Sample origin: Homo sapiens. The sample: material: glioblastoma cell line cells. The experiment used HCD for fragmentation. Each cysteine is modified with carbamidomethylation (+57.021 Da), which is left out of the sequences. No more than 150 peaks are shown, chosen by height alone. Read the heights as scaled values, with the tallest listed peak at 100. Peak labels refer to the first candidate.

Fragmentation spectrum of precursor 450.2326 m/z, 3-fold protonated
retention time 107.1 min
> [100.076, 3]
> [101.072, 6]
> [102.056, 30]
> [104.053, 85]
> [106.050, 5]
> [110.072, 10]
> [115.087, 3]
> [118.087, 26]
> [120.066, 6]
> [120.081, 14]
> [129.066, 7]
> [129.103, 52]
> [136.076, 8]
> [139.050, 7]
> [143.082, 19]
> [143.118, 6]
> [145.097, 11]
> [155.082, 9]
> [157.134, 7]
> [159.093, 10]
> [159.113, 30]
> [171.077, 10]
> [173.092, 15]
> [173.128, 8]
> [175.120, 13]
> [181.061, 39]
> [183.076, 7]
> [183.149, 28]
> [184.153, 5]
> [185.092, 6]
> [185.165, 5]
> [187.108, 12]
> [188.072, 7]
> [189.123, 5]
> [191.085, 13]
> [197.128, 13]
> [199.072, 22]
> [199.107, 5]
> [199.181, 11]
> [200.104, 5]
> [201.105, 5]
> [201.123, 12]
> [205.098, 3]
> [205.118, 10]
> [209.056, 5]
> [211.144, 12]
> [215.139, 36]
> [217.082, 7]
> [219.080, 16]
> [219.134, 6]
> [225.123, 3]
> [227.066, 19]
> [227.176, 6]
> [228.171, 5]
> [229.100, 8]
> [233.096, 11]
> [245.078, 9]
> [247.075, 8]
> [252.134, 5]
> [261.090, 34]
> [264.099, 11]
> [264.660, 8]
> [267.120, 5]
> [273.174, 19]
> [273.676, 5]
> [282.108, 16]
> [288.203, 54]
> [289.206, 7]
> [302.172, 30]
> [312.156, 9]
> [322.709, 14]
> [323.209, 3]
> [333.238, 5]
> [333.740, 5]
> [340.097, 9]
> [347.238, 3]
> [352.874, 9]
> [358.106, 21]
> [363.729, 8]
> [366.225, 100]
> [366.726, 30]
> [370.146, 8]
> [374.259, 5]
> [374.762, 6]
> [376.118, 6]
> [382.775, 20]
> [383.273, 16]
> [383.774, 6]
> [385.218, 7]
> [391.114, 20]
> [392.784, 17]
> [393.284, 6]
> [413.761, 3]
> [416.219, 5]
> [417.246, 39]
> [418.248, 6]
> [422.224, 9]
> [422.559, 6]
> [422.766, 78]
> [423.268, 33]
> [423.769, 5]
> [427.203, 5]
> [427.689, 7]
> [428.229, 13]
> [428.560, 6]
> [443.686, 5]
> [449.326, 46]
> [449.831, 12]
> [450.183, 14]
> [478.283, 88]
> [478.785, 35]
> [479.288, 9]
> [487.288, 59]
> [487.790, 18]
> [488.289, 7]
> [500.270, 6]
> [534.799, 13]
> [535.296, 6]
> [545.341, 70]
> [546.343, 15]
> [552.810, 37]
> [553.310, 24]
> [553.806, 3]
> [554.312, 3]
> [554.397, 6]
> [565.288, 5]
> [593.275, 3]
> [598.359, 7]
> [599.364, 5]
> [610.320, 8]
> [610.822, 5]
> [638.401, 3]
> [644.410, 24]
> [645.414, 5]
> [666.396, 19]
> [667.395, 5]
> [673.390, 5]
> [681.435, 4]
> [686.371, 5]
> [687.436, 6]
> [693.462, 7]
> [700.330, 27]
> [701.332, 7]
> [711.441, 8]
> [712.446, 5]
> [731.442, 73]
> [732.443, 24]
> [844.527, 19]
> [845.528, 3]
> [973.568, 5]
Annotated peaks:
ion	m/z
y6++	366.23
y8-H2O++	478.28
M immonium	104.05
y7++	422.77
y6+	731.44
y4+	545.34
y8++	487.29
y2+	288.20
y3+	417.25
y9++	552.81
y8-H2O++ M+1	478.79
internal ME	261.09
y7++ M+1	423.27
y6++ M+1	366.73
a1+	102.06
internal SV-CO	159.11
y5+	644.41
y6+ M+1	732.44
y9++ M+1	553.31
b3-H2O+	358.11
b2-H2O+	227.07
y4++	273.17
y7+	844.53
y8++ M+1	487.79
internal DM-CO	219.08
y4+ M+1	546.34
y5++	322.71
y1+	175.12
internal SV	187.11
internal IS	201.12
internal ME-CO	233.10
y8-H2O++ M+2	479.29
b2+	245.08
internal IS-CO	173.13
y4-NH3++	264.66
y10++	610.32
internal DM	247.08
a2+	217.08
y2+ M+1	289.21
y8++ M+2	488.29
y3+ M+1	418.25
b3+	376.12
y7++ M+2	423.77
y8+	973.57
y5+ M+1	645.41
y4++ M+1	273.68
internal VK	228.17
y10++ M+1	610.82
y5++ M+1	323.21
y7-H2O++	413.76
y7+ M+1	845.53
Ranked matches: {"EDMEISVKELR": 0.99}
PTMs: none | Molecular formula: C56H97N15O21S | Intensity explained: 56% | Bonds covered: 10 of 10 | Species: Homo sapiens